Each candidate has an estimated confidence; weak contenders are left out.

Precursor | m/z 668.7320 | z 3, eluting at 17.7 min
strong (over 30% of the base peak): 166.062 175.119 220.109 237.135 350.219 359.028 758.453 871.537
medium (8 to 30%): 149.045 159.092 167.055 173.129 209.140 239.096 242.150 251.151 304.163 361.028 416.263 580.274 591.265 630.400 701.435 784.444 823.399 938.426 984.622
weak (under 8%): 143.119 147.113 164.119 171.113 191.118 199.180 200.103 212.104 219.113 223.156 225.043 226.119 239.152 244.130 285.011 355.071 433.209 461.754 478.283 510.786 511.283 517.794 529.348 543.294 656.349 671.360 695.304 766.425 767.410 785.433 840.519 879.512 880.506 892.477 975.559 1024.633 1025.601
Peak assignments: y1 (175.119), y4 (416.263), y5 (529.348), y6 (630.400), y7 (701.435), y8 (758.453), y9 (871.537), y10 (984.622), b2 (237.135), b3 (350.219), b4 (478.283), b8 (892.477), b9++ (510.786), a2 (209.140), LG-CO internal (143.119), LG internal (171.113), HI-CO internal (223.156), IQ internal (242.150), DK internal (244.130), HI internal (251.151)
Shortlist:
- VHIQKGNDKILGATIVAAR | 99%
Mods: none
Calculated mass: 2003.1640 Da
Intensity explained: 52%
Bonds covered: 12 of 18
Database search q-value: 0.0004
Protein match: Putative Mercuric reductase (NITMOv2_1011, A0A0K2G917)
Neutral mass: 2003.174 Da
Residues whose order the peaks leave open: V1-H2, K5-D8, V16-A18

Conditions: The sample was sourced from Nitrospira moscoviensis. The sample: strain: M-1; genome: NZ_CP011801.1; material: cells; medium: NOB mineral salts medium with nitrite; setting: membrane bioreactor, steady state; extract: membrane protein fraction (DDM solubilised). Protein digestion was performed with trypsin. Recorded on Q Exactive.